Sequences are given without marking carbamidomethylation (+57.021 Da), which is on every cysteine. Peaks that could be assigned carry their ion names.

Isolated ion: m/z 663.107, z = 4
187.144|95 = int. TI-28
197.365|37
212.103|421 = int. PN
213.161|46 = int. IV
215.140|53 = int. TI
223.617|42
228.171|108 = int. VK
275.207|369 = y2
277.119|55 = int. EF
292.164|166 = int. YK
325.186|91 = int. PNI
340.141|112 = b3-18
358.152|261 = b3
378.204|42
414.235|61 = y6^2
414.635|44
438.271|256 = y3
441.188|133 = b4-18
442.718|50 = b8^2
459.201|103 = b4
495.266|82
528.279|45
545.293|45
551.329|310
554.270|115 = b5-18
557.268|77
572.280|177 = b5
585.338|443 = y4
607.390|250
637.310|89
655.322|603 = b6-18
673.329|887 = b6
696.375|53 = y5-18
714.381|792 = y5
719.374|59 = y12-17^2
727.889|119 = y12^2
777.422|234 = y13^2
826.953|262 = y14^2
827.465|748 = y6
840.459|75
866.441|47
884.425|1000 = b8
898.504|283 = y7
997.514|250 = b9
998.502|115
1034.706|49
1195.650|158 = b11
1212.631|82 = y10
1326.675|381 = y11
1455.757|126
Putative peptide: GYHTITPNIVVKNGEQAIEFYKK
Certainty: near certain, 99%
Elemental formula: C122H189N31O35; Calculated monoisotopic mass: 2648.3962 Da; Explained intensity: 86%; Cleavages seen: 16 of 22; Organism: Nitrososphaera viennensis

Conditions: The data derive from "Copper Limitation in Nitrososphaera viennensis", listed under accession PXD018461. Sample source (organism): Nitrososphaera viennensis EN76. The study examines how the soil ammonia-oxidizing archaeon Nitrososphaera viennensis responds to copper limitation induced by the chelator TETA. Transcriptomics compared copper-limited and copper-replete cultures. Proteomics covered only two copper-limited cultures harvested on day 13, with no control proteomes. Sample conditions: strain: EN76; material: cells; treatment: copper limitation (TETA chelator); time: 13 days; extract: TRIzol protein extract. The enzyme used for digestion was trypsin. Measured on Q Exactive Plus. Fragment m/z values are singly charged equivalents where a charge could be assigned, and as recorded otherwise.